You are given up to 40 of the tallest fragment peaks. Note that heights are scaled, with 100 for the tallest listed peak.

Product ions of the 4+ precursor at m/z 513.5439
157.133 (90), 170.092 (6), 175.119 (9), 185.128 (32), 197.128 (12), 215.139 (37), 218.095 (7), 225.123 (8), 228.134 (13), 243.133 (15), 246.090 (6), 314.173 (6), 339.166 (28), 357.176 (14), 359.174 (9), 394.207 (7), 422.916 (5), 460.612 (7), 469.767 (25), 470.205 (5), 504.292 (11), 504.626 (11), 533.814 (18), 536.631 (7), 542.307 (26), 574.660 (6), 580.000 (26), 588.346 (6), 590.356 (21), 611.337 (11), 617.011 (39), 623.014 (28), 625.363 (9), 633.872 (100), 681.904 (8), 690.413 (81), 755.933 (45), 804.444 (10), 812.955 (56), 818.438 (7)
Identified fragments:
175.119  y_1
588.346  y_6
469.767  y_9²⁺
533.814  y_10²⁺
590.356  y_11²⁺
633.872  y_12²⁺
422.916  y_12³⁺
690.413  y_13²⁺
460.612  y_13³⁺
755.933  y_14²⁺
504.292  y_14³⁺
812.955  y_15²⁺
542.307  y_15³⁺
580.000  y_16³⁺
623.014  y_17³⁺
185.128  b_2
314.173  b_3
625.363  y_12-NH3²⁺
681.904  y_13-NH3²⁺
804.444  y_15-NH3²⁺
157.133  a_2
215.139  int(LE-CO)
218.095  int(NM-CO)
225.123  int(LE-H2O)
228.134  int(LN)
243.133  int(LE)
246.090  int(NM)
339.166  int(ELN-H2O)
357.176  int(ELN)
359.174  int(LNM)
504.626  y_14³⁺+i
What it could be:
#1 ALELNMLSLKGHRSVGGIR [confident, 99%]
Modified residues: none
Chemical formula: C88H155N29O25S
Calculated mass: 2050.1470 Da
Explained intensity: 88%
Bond coverage: 11 of 18
Protein match: Phosphoserine aminotransferase (PSAT1, Q9Y617)
Measured neutral mass: 2050.146 Da

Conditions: Taxon: Homo sapiens. The peptides result from digestion with trypsin. For these spectra the fragmentation method was HCD.